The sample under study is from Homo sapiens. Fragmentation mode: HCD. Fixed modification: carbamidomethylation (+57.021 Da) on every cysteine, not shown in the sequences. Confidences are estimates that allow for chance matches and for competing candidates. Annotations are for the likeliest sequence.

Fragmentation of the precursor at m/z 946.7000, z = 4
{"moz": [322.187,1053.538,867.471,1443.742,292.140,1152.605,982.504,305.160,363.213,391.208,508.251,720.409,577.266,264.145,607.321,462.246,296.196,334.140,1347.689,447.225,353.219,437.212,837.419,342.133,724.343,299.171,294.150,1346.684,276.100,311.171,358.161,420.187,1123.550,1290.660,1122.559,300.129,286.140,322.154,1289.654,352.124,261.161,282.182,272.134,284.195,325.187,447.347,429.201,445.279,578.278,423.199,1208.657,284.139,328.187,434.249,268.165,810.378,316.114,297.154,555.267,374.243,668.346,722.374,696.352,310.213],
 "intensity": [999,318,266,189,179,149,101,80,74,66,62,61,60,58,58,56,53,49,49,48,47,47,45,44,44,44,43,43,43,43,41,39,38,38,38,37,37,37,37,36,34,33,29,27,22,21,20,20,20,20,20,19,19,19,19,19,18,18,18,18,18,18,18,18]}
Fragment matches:
y2 322.187
y3 437.212
y4 508.251
y5 607.321
y6 720.409
y7 867.471
y8 982.504
y9 1053.538
y10 1152.605
y11 1289.654
y12 1346.684
y13 1443.742
y13++ 722.374
y16+++ 578.278
y2-NH3 305.160
y3-NH3 420.187
internal FL 261.161
internal MGS 276.100
internal LLG 284.195
internal VAD 286.140
internal PGH 292.140
internal ADF 334.140
internal PGHV 391.208
internal HVAD 423.199
internal ADFL 447.225
internal PGHVA 462.246
y11 isotope 1290.660
y12 isotope 1347.689
Leading candidate: NASNSCTVLSLLGAPCAFMGSMAPGHVADFLVADFR
Match confidence: very likely
Modifications: only the fixed ones
Molecular formula: C164H255N45O50S4
Theoretical neutral mass: 3782.7677 Da
Error: +0.8 ppm
Bonds covered: 13 of 35
Measured neutral mass: 3782.771 Da